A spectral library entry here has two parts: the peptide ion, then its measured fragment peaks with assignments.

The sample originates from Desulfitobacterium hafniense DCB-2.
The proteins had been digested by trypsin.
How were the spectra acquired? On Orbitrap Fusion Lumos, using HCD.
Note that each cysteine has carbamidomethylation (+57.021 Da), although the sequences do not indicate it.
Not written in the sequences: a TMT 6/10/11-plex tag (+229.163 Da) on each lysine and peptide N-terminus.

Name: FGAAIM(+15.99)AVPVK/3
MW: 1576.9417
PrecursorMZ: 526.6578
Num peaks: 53
120.0816 1 imm(F)
143.1188 2
169.1346 8 internal VP-CO
175.1201 2
176.1608 1
178.2516 4
180.1030 2
191.0861 6 internal M(+15.99)A-CO
197.1297 2 internal VP
219.0812 4 internal M(+15.99)A
230.1716 15 whole tag
261.1285 2 internal IM(+15.99)
286.7041 7 y3++
288.6729 1
318.1505 1 internal M(+15.99)AV
332.1662 1 internal AIM(+15.99)
345.2152 6
349.2461 2 a1+
358.2311 2
376.2784 42 y1+
377.2413 3 b1+
386.7343 1
408.2551 3
414.2737 1
416.7506 1
418.7332 7
434.2630 3 b2+
457.7898 2
473.3316 3
475.3474 17 y2+
477.3056 3 a3+
485.3315 3
486.2908 2
505.3006 20 b3+
512.3222 3
548.3431 6 a4+
554.3912 1 y3-H2O+
571.3980 2
572.4005 100 y3+
575.3362 2
576.3380 83 b4+
593.3643 2
661.4275 8 a5+
671.4694 3 y4+
688.4225 1
689.4225 81 b5+
742.5062 2 y5+
772.4600 11 b6-CH4SO+
815.5032 1
836.4583 15 b6+
843.4973 7 b7-CH4SO+
879.5020 2 a7+
907.4957 10 b7+
Match confidence: 99%

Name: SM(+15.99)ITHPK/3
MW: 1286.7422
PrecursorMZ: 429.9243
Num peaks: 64
110.0721 52 imm(H)
110.0767 1
167.0942 2
175.1205 2
176.1611 1
193.1100 2
211.1208 3 internal TH-CO
211.6411 1
230.1722 23 whole tag
232.6247 2
235.1210 1 internal HP
237.1702 14 y2++
239.1160 2 internal TH
243.1703 6
247.1990 2
275.1697 2
289.2101 5 a1+
296.6952 1
298.1790 1
298.6869 1
305.7004 4 y3++
307.6923 6
313.2467 1
315.2057 3
316.2036 2
317.2055 11 b1+
318.2152 2
319.2129 2
330.6865 1
339.6919 4
353.2195 1
362.2249 2
372.2484 5
376.2222 1
376.2797 37 y1+
386.2641 2
390.2386 1
394.2244 1
400.2437 17 b2-CH4SO+
408.5930 2 precursor-CH4SO+++
408.9273 2 precursor-CH4SO+++ M+1
441.2788 1
459.3178 5
464.2428 20 b2+
472.3305 2
473.3334 100 y2+
485.3338 8
504.3400 1
513.3290 18 b3-CH4SO+
549.3329 7 a3+
570.3511 7
570.3875 3
577.3279 8 b3+
586.3826 6
596.3670 11
610.3939 2 y3+
614.3777 23 b4-CH4SO+
634.3499 2
650.3816 2 a4+
660.3663 3 b4-H2O+
678.3767 6 b4+
723.4430 2
730.3705 1
751.4380 1 b5-CH4SO+
Match confidence: 99%

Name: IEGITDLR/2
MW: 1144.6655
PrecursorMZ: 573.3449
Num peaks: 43
115.0878 1
116.0719 2
156.1149 5
158.0942 6 y1-NH3+
175.1209 24 y1+
176.1616 1
186.1550 1
188.1618 2
201.1256 2
217.0844 1 internal TD
228.1733 1
229.1573 1
230.1728 23 whole tag
253.1688 2
254.1529 1
270.1956 1 y2-H2O+
271.1796 10 y2-NH3+
288.2061 100 y2+
300.1590 1 internal EGI
315.2633 9 a1+
343.2586 10 b1+
386.2082 1 y3-NH3+
403.2349 1 y3+
444.3076 3 a2+
472.3030 11 b2+
487.2572 1 y4-NH3+
529.3251 15 b3+
614.4153 6 a4+
642.4105 9 b4+
674.3912 5 y6+
725.4484 1 b5-H2O+
743.4593 4 b5+
786.5020 3
803.4349 4 y7+
814.4600 1
840.4766 2 b6-H2O+
858.4866 34 b6+
916.5201 2
970.5341 1
987.5577 6
988.5575 7
990.5674 4
991.5660 4
Match confidence: 99%

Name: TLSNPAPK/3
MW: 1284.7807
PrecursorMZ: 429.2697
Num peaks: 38
141.1037 4 internal PA-CO
165.6223 2
169.0989 2 internal PA
173.1513 4
184.0735 2 internal SN-H2O
186.1548 2
202.0843 1 internal SN
208.6594 2
230.1726 25 whole tag
237.1705 8 y2++
249.0896 1
257.1682 2
287.1948 2
303.2263 3 a1+
313.2471 1
318.2161 3
319.2133 3
331.2217 17 b1+
376.2801 29 y1+
386.2645 2
416.3119 4 a2+
426.2965 1 b2-H2O+
444.3072 17 b2+
472.3311 2
473.3337 100 y2+
503.3450 3 a3+
513.3293 19 b3-H2O+
531.3402 29 b3+
544.3720 2 y3+
548.3671 1
582.3518 1
599.3782 3
600.3626 4
615.3735 1
617.3889 19 a4+
627.3735 12 b4-H2O+
644.3816 1
645.3839 83 b4+
Match confidence: 99%